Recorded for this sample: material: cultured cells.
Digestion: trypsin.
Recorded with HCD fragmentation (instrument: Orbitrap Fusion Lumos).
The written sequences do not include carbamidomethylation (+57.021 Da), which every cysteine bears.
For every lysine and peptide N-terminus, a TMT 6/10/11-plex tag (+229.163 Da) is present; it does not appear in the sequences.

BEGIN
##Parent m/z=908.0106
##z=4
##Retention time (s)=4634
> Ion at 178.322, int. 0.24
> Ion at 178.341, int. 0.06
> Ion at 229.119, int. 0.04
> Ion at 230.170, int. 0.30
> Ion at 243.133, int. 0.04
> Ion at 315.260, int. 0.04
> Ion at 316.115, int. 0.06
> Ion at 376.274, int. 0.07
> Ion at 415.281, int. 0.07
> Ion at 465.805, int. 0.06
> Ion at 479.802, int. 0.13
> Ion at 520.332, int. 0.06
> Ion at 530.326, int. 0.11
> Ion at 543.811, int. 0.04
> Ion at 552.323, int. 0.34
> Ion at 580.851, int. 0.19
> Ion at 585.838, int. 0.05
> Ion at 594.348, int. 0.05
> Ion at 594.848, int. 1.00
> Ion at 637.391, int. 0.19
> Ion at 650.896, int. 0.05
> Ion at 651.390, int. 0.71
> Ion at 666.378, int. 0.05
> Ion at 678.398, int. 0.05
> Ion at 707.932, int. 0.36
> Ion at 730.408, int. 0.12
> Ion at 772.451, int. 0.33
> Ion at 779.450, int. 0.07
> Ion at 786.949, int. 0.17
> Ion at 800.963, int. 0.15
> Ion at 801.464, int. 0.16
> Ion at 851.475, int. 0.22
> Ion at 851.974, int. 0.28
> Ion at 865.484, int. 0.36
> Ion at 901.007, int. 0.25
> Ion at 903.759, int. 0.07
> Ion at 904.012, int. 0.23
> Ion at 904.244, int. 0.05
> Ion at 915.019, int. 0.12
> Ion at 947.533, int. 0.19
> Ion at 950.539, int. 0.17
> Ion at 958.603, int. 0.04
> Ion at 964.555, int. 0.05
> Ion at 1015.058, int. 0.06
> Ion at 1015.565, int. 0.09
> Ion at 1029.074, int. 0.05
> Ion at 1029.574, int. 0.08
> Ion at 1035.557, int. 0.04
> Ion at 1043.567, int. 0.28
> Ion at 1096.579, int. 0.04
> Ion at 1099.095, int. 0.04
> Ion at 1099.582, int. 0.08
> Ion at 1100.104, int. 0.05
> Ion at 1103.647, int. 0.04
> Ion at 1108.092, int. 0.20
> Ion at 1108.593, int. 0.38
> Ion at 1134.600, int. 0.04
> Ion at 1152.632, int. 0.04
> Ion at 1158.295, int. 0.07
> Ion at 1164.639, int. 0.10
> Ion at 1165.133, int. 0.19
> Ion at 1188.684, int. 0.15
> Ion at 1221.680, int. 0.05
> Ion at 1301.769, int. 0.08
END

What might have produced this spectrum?
IKEETEIIEGEVVEIQIDRPATGTGSK, high

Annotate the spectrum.
229.119 = internal EV | 230.170 = whole tag | 243.133 = internal EI | 315.260 = a1 | 316.115 = internal EGE | 376.274 = y1 | 415.281 = b3^2 | 479.802 = b4^2 | 520.332 = y3 | 530.326 = b5^2 | 543.811 = y9-NH3^2 | 552.323 = y9^2 | 585.838 = b6-H2O^2 | 594.848 = b6^2 | 651.390 = b7^2 | 666.378 = y11^2 | 678.398 = y5 | 707.932 = b8^2 | 730.408 = y12^2 | 772.451 = b9^2 | 779.450 = y6 | 786.949 = y13^2 | 800.963 = b10^2 | 801.464 = b10^2 M+1 | 851.475 = y14^2 | 851.974 = y14^2 M+1 | 865.484 = b11^2 | 901.007 = y15^2 | 903.759 = prec-NH3^4 | 904.012 = prec-NH3^4 M+1 | 915.019 = b12^2 | 947.533 = y8 | 950.539 = y16^2 | 958.603 = b4 | 964.555 = b13^2 | 1015.058 = y17^2 | 1015.565 = y17^2 M+1 | 1029.074 = b14^2 | 1029.574 = b14^2 M+1 | 1043.567 = y18^2 | 1099.095 = y19-H2O^2 | 1099.582 = y19-NH3^2 | 1103.647 = y9 | 1108.092 = y19^2 | 1108.593 = y19^2 M+1 | 1164.639 = y20^2 | 1165.133 = y20^2 M+1 | 1188.684 = b6 | 1301.769 = b7

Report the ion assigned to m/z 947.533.
At m/z 947.533 the ion is y8, which denotes the last 8 residues (PATGTGSK), charge 1+.

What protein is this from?
RuvB-like 2 (RUVBL2, Q9Y230), residues 131 to 157.